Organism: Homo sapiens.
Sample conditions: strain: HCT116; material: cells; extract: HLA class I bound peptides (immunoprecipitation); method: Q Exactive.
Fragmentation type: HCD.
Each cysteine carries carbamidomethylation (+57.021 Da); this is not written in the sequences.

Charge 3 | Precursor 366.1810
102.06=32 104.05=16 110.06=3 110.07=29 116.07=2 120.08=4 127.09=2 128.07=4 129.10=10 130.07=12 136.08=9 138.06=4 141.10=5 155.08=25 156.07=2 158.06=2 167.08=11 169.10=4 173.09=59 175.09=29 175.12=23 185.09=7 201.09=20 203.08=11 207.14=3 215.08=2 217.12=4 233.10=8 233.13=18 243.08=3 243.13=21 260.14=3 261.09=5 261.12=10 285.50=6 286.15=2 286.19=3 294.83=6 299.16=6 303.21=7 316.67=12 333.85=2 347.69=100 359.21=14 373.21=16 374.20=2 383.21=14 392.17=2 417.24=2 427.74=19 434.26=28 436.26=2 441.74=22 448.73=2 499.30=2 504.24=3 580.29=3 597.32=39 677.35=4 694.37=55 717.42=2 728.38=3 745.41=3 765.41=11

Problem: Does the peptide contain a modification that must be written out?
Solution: No.

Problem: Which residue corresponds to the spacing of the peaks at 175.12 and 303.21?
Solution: gap=128.09; residue=lysine (K); residue mass=128.09

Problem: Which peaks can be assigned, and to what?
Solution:
- 347.69: y5(2+)
- 173.09: a2
- 694.37: y5
- 597.32: y4
- 102.06: imm E
- 175.09: int MA-CO
- 434.26: y3
- 175.12: y1
- 201.09: b2
- 233.13: int PY-CO
- 104.05: imm M
- 383.21: y6(2+)
- 203.08: int MA
- 765.41: y6
- 261.12: int PY
- 136.08: imm Y
- 233.10: int EM-CO
- 303.21: y2
- 299.16: y4(2+)
- 141.10: int AP-CO
- 261.09: int EM
- 169.10: int AP
- 677.35: y5-NH3
- 243.08: int EM-H2O
- 286.19: y2-NH3
- 504.24: y8-H2O(2+)
- 580.29: y4-NH3
- 260.14: int MK
- 392.17: int PYM
- 448.73: y7(2+)

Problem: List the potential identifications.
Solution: AEMAPYMKR, almost certain

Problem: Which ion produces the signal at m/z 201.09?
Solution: That peak, m/z 201.09, is b2: the first 2 residues (AE), charge 1+.